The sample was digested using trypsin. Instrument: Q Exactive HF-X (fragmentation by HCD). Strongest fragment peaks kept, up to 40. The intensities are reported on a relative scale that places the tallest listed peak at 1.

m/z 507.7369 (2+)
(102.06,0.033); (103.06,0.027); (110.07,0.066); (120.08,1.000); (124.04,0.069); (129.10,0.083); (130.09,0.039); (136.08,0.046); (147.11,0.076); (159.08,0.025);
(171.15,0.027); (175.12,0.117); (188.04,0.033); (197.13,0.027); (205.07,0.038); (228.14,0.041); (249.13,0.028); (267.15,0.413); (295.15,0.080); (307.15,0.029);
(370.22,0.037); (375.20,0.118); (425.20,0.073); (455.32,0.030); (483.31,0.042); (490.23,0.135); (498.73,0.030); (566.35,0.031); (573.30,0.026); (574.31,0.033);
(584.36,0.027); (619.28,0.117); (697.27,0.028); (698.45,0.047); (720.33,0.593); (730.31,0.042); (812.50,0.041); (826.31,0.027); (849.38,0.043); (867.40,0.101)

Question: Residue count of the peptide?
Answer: Peptide length = 8 residues.

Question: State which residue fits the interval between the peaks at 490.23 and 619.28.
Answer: The peaks are 129.05 apart, matching glutamate (E) with residue mass 129.04.

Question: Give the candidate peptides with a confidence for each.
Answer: FFTEDAER
Probability correct: 99%

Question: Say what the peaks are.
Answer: 120.08 [imm. F]; 720.33 [y6+]; 267.15 [a2+]; 490.23 [y4+]; 375.20 [y3+]; 619.28 [y5+]; 175.12 [y1+]; 867.40 [y7+]; 295.15 [b2+]; 425.20 [y7-H2O++]; 849.38 [y7-H2O+]; 102.06 [imm. E]; 498.73 [parent-H2O++]; 249.13 [int. FT]